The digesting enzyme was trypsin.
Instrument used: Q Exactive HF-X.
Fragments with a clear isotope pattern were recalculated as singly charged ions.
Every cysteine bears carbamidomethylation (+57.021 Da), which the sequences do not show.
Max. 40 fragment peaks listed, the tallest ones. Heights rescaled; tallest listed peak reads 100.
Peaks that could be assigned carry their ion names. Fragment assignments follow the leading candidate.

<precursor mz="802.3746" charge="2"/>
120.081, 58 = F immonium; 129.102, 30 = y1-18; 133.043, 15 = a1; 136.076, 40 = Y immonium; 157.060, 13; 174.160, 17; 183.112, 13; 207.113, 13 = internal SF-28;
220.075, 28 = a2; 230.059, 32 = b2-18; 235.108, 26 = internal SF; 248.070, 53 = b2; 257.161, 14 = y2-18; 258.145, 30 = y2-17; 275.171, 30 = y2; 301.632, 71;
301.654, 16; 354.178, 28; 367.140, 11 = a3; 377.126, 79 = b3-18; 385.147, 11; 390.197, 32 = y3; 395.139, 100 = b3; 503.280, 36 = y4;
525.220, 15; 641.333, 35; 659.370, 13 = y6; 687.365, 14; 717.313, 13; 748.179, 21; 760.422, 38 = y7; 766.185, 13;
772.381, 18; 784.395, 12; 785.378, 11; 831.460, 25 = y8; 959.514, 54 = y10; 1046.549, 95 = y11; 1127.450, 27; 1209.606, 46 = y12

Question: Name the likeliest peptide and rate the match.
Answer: CSFYSGAATGVIDQK - 99%

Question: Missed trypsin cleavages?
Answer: There are none.

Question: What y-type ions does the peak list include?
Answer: y2, y3, y4, y6, y7, y8, y10, y11 and y12.